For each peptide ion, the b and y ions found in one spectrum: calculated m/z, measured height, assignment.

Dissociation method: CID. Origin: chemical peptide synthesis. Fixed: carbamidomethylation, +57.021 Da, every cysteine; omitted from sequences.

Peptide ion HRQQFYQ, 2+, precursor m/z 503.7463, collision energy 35
147.076 8 y1
275.646 5 b4++
294.167 11 b2
310.140 18 y2
349.180 25 b5++
422.226 15 b3
430.712 100 b6++
457.208 5 y3
550.284 17 b4
585.267 2 y4
697.353 37 b5
713.325 3 y5
860.416 42 b6
869.426 5 y6

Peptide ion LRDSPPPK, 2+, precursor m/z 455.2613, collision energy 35
147.113 2 y1
244.166 16 y2
270.192 9 b2
285.156 67 b5++
333.682 100 b6++
341.218 37 y3
382.208 18 b7++
385.219 62 b3
398.719 4 y7++
438.271 41 y4
472.251 40 b4
525.303 47 y5
569.304 19 b5
640.330 12 y6
666.357 23 b6
763.410 2 b7

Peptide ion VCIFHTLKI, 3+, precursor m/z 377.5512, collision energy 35
132.102 6 y1
260.197 26 y2
306.197 7 y5++
329.163 19 b5++
436.274 80 y7++
474.329 9 y4
500.276 10 b8++
516.289 100 y8++
611.388 3 y5
657.318 3 b5

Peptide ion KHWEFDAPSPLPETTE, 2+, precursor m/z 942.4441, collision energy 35
576.251 55 y5
581.283 4 b4
654.822 2 b11++
703.349 2 b12++
728.352 9 b5
767.870 16 b13++
786.388 23 y7
818.394 20 b14++
843.378 32 b6
868.918 30 b15++
873.420 4 y8
878.397 4 y15++
914.416 36 b7
970.473 30 y9
1011.468 4 b8
1041.510 30 y10
1098.500 25 b9
1156.537 5 y11
1303.605 7 y12
1308.637 100 b11
1432.648 4 y13
1534.733 5 b13
1618.727 5 y14

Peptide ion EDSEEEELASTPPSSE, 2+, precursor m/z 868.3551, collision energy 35
419.177 11 y4
461.151 6 b4
516.230 100 y5
590.194 3 b5
617.278 32 y6
704.310 34 y7
719.237 5 b6
775.347 36 y8
848.279 13 b7
888.431 6 y9
961.363 41 b8
1032.400 22 b9
1119.432 27 b10
1146.516 2 y11
1220.480 22 b11
1275.559 2 y12
1404.601 3 y13
1501.618 2 b14

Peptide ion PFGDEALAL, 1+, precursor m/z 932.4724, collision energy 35
302.150 4 b3
316.223 2 y3
417.177 74 b4
546.219 17 b5
617.257 18 b6
631.330 6 y6
688.351 3 y7
730.341 100 b7
801.378 14 b8
835.420 3 y8

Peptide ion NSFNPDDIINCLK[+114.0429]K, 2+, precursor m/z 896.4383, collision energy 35
349.151 17 b3
389.251 5 y2
463.194 17 b4
502.335 10 y3
559.305 9 y8++
560.246 4 b5
616.819 6 y9++
662.365 16 y4
665.345 29 y10++
675.273 4 b6
722.367 28 y11++
776.408 49 y5
790.300 16 b7
795.901 31 y12++
823.386 11 b13++
839.417 47 y13++
889.492 10 y6
903.384 3 b8
1002.576 22 y7
1016.468 8 b9
1117.603 23 y8
1130.511 5 b10
1232.630 9 y9
1290.542 1 b11
1329.683 100 y10
1403.626 2 b12
1443.726 22 y11
1645.764 8 b13

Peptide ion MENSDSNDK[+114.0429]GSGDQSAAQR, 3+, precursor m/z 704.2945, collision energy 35
261.090 25 b2
303.178 4 y2
330.675 6 y6++
374.215 13 y3
375.133 10 b3
388.188 3 y7++
416.699 3 y8++
445.252 20 y4
460.215 5 y9++
462.165 8 b4
488.726 4 y10++
532.284 48 y5
568.220 4 b9++
577.192 14 b5
609.795 32 y11++
640.246 6 b11++
660.342 35 y6
664.224 8 b6
667.308 19 y12++
668.757 8 b12++
724.330 12 y13++
726.271 12 b13++
767.846 44 y14++
775.369 12 y7
778.267 3 b7
790.300 8 b14++
825.359 37 y15++
832.391 30 y8
833.816 7 b15++
868.875 41 y16++
893.294 7 b8
904.853 2 b17++
919.423 9 y9
925.897 100 y17++
968.882 7 b18++
976.444 22 y10
990.418 28 y18++
1135.432 10 b9
1192.453 4 b10
1218.582 1 y11

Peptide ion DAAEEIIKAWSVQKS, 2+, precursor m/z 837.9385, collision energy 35
258.108 7 b3
362.203 13 y3
387.151 12 b4
461.272 11 y4
467.261 3 y8++
471.251 5 b9++
516.194 44 b5
548.304 62 y5
564.290 2 b10++
580.345 3 y10++
607.806 3 b11++
629.278 85 b6
644.867 28 y11++
657.340 3 b12++
709.388 21 y12++
721.370 4 b13++
734.383 57 y6
742.362 59 b7
744.906 19 y13++
780.425 83 y14++
785.417 14 b14++
805.420 96 y7
870.457 11 b8
933.515 100 y8
941.494 98 b9
1046.599 87 y9
1127.573 77 b10
1159.683 35 y10
1214.605 16 b11
1288.726 20 y11
1313.674 28 b12
1417.769 5 y12
1441.732 34 b13

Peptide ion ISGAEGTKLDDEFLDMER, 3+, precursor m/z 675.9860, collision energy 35
201.123 3 b2
258.145 2 b3
304.162 2 y2
329.182 3 b4
332.160 1 y5++
405.694 4 y6++
435.202 9 y3
458.225 5 b5
470.216 2 y7++
486.753 3 b10++
515.246 1 b6
527.729 1 y8++
544.267 5 b11++
550.229 33 y4
585.243 4 y9++
608.788 9 b12++
616.294 4 b7
641.785 5 y10++
663.313 26 y5
682.322 4 b13++
705.832 3 y11++
738.864 10 b14++
744.389 4 b8
756.356 5 y12++
784.867 35 y13++
796.378 9 b15++
810.381 14 y6
849.388 33 y14++
857.473 2 b9
861.898 3 b16++
884.907 11 y15++
913.417 100 y16++
926.419 4 b17++
939.424 6 y7
956.933 62 y17++
972.500 3 b10
1054.451 3 y8
1087.527 1 b11
1169.478 1 y9
1216.569 4 b12
1363.638 2 b13

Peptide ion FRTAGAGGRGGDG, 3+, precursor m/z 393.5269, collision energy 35
191.066 2 y2
238.634 1 b4++
259.620 3 y6++
267.145 1 b5++
288.130 100 y7++
302.664 50 b6++
304.177 2 b2
305.109 3 y4
323.649 18 y8++
331.174 16 b7++
352.160 11 y9++
359.685 3 b8++
387.678 21 y10++
437.736 13 b9++
461.210 2 y5
466.246 2 b10++
476.262 14 b4
494.757 11 b11++
516.253 3 y12++
518.232 19 y6
533.283 18 b5
552.271 26 b12++
575.253 47 y7
604.320 38 b6
646.290 1 y8
661.342 2 b7
703.312 1 y9

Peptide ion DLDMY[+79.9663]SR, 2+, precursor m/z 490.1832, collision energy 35
175.119 20 y1
229.118 34 b2
262.151 9 y2
318.614 1 y4++
344.145 31 b3
376.128 16 y5++
432.670 6 y6++
475.186 31 b4
505.181 31 y3
636.221 33 y4
718.215 7 b5
751.248 100 y5
805.247 23 b6